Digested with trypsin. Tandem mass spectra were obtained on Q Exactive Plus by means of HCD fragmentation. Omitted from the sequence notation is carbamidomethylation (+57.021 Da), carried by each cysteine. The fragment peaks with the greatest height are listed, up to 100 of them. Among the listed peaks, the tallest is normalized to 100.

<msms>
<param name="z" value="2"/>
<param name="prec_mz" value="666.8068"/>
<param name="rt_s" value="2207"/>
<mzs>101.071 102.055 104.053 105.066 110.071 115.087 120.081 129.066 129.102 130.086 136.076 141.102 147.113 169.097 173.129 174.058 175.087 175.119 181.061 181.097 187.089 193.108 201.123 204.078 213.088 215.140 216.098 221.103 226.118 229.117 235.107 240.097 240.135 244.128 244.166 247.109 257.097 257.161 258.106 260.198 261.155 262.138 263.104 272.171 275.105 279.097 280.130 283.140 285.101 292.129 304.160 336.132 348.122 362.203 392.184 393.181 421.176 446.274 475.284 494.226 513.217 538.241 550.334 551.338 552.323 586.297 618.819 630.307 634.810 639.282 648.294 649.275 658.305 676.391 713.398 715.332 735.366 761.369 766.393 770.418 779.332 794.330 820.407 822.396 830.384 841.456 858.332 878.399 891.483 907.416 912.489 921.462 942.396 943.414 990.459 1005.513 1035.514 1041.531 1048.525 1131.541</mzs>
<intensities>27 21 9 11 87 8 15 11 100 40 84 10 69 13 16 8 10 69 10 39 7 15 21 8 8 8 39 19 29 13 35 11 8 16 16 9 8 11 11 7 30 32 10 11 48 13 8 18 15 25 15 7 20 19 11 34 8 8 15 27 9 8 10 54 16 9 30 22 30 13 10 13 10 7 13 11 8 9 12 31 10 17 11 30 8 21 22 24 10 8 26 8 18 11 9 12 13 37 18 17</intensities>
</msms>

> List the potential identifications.
HM(ox)DITEDLTNK
Match confidence: confident, 99%
Other possibilities: none found

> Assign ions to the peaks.
102.055: Imm-E, 104.053: Imm-M, 110.071: Imm-H, 129.102: y1-H2O, 130.086: y1-NH3, 147.113: y1, 221.103: b2-CH4SO, 244.128: y2-NH3, 261.155: y2, 285.101: b2, 336.132: b3-CH4SO, 362.203: y3, 475.284: y4, 513.217: b4, 634.810: p-CH4SO++, 658.305: p-NH3++, 794.330: b7-CH4SO, 820.407: y7, 858.332: b7, 907.416: b8-CH4SO, 1048.525: y9
Probably co-isolated: GAPANVSSSDLTGR, 2+, precursor 666.33. Ions: 129.066: b2, 175.119: y1, 226.118: b3, 446.274: y4, 735.366: y7, 822.396: y8, 921.462: y9